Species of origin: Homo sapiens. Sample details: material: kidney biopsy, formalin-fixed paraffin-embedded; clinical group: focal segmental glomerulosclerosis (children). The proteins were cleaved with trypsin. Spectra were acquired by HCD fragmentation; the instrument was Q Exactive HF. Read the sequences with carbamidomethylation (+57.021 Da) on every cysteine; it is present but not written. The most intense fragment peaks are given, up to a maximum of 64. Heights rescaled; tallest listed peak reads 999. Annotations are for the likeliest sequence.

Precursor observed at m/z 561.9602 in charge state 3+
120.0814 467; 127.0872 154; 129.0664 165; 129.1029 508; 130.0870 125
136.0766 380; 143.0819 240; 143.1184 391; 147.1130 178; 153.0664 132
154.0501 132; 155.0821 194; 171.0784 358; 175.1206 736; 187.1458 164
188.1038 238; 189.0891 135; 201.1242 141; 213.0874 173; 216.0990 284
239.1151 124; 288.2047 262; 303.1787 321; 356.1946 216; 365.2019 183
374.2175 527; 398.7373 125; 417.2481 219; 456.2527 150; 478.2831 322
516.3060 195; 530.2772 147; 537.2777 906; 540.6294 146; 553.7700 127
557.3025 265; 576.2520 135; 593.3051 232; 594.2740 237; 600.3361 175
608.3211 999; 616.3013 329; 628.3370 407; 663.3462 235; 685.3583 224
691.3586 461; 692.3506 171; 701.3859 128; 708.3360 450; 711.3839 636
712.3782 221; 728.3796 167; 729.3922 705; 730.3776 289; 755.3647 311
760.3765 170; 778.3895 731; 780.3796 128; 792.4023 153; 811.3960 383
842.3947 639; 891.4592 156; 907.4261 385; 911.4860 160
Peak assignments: [(175.1206, "y1"), (303.1787, "y3"), (374.2175, "y4"), (537.2777, "y5"), (608.3211, "y6"), (755.3647, "y7"), (842.3947, "y8"), (557.3025, "b7"), (628.3370, "b8"), (729.3922, "b9"), (365.2019, "b9^2"), (691.3586, "b15^2"), (778.3895, "y8-CH4SO"), (711.3839, "b9-H2O"), (712.3782, "b9-NH3"), (356.1946, "b9-H2O^2"), (911.4860, "b11-H2O"), (456.2527, "b11-H2O^2"), (540.6294, "precursor-CH4SO^3"), (216.0990, "int. AGS"), (136.0766, "imm. Y")]
Candidate: AK[Methyl]AGAGSATLSM[Oxidation]AYAGAR
Assignment confidence: moderate
Neutral mass: 1682.859 Da